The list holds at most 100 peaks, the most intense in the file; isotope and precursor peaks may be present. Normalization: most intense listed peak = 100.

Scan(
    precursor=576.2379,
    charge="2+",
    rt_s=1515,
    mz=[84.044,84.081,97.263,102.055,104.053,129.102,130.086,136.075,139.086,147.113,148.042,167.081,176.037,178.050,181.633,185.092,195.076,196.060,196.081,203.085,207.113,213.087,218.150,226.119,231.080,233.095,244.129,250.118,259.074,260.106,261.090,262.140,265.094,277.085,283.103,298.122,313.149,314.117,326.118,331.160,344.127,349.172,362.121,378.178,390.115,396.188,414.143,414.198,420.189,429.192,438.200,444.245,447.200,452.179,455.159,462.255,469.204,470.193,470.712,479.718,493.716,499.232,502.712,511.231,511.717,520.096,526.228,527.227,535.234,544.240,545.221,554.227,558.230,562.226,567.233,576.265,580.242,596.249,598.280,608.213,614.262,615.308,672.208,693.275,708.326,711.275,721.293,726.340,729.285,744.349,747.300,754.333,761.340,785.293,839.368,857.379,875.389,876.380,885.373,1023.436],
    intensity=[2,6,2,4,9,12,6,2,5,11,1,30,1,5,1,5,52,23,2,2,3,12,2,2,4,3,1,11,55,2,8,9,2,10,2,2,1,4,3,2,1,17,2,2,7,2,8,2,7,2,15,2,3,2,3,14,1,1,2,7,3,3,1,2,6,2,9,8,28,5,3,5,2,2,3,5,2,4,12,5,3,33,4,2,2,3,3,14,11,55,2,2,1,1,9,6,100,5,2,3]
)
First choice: EM(ox)MEH(ox)LSDK, near certain
Modifications: oxidation on M2 and oxidation on H5 | Chemical formula: C45H74N12O19S2 | Calculated monoisotopic mass: 1150.4635 Da | Precursor error: -1.9 ppm | Protein match: DEAD-box ATP-dependent RNA helicase 35 (RH35, Q9LU46) | Position in protein: 80-88 | Taxon: Arabidopsis thaliana | Precursor neutral mass: 1150.461 Da
Peak labels:
84.04 imm E-H2O
84.08 imm K-NH3
102.06 a1
104.05 imm M
129.10 y1-H2O
130.09 y1-NH3
147.11 y1
213.09 b2-CH4SO
233.10 ME-CO internal
244.13 y2-H2O
259.07 b2-H2O
261.09 ME internal
262.14 y2
265.09 EH(ox)-H2O internal
277.09 b2
283.10 EH(ox) internal
331.16 y3-H2O
344.13 b3-CH4SO
349.17 y3
378.18 EH(ox)L-H2O internal
390.12 b3-H2O
396.19 EH(ox)L internal
414.14 MEH(ox) internal
429.19 y7-H2O²⁺
438.20 y7²⁺
444.25 y4-H2O
462.26 y4
469.20 H(ox)LSD internal
479.72 y8-CH4SO²⁺
502.71 y8-H2O²⁺
511.72 y8²⁺
527.23 MEH(ox)L internal
544.24 precursor-CH4SO²⁺
567.23 precursor-H2O²⁺
598.28 y5-NH3
615.31 y5
672.21 b5-H2O
726.34 y6-H2O
744.35 y6
785.29 b6-H2O
857.38 y7-H2O
875.39 y7

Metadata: Organism of origin: Arabidopsis thaliana. The sample: genotype: DCS2 overexpression (YFP tag); treatment: immunoprecipitation bait DCS2 (YFP tag). The peptides result from digestion with trypsin. Acquired on Orbitrap Fusion with HCD.